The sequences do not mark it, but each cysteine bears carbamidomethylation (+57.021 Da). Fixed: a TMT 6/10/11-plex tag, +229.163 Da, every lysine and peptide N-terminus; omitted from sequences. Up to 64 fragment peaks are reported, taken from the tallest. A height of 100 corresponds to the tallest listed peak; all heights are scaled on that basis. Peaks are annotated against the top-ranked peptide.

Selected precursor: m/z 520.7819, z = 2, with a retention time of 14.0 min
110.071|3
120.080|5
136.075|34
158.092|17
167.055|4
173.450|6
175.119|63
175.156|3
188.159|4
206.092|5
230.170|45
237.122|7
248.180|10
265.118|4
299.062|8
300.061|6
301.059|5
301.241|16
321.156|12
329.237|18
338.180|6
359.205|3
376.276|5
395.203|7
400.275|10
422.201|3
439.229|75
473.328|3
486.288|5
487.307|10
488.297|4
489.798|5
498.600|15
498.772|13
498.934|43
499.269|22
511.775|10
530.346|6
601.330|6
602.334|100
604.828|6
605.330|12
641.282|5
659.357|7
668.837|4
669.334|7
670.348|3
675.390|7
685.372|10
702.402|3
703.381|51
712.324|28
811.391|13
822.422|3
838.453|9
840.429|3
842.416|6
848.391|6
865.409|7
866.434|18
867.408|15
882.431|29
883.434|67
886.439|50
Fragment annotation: 175.119 is y1 +R, 338.180 is y2 +Y, 439.229 is y3 +T, 641.282 is y5 +SD, 712.324 is y6 +A, 329.237 is b1 +V, 400.275 is b2 +A, 487.307 is b3 +S, 602.334 is b4 +D, 703.381 is b5 +T, 158.092 is y1-NH3, 321.156 is y2-NH3, 422.201 is y3-NH3, 685.372 is b5-H2O, 301.241 is a1, 675.390 is a5, 511.775 is prec-H2O²⁺, 237.122 is internal TY-CO, 265.118 is internal TY, 136.075 is Imm-Y, 230.170 is intact tag
Peptide call: VASDTYR 99%
Modifications: only the fixed ones; Formula: C42[13C]4H74N11[15N]O15; Monoisotopic mass: 1039.5501 Da; Error: -0.8 ppm; Bonds covered: 6 of 6; Order not fixed by the main ion series: none

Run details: Material from Arabidopsis thaliana was analysed. Sample details: material: seedling. Proteins were digested with trypsin. For these measurements the instrument was Q Exactive and fragmentation was done by HCD.